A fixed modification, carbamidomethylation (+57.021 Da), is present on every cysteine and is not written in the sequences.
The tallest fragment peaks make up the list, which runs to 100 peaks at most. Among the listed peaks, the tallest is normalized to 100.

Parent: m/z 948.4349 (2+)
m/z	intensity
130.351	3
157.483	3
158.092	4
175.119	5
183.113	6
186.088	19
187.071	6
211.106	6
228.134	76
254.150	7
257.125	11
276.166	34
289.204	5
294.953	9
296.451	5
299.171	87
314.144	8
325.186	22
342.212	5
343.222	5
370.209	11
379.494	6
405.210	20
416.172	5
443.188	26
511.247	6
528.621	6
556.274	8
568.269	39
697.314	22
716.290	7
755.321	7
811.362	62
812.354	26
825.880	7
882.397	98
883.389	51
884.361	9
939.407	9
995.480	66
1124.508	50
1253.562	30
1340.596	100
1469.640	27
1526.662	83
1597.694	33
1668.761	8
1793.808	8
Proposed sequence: INAAGESEELANEYETR
Estimated probability: 0.99
Chemical formula: C78H122N22O33; Monoisotopic mass: 1894.8545 Da; Protein match: Transient receptor potential cation channel subfamily M member 8 (TRPM8, Q7Z2W7); Protein positions: 608-624; Observed mass: 1894.855 Da
Peak labels: 158.092: y1-NH3, 175.119: y1, 186.088: int NA, 187.071: int GE, 211.106: b2-NH3, 228.134: b2, 257.125: int NAA, 276.166: y2, 299.171: b3, 314.144: int NAAG, 342.212: a4, 370.209: b4, 405.210: y3, 556.274: b6, 568.269: y4, 697.314: y5, 755.321: b8-NH3, 811.362: y6, 882.397: y7, 883.389: b9-H2O, 884.361: b9-NH3, 995.480: y8, 1124.508: y9, 1253.562: y10, 1340.596: y11, 1469.640: y12, 1526.662: y13, 1597.694: y14

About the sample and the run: This sample is of Homo sapiens origin. Fragmentation was done with HCD.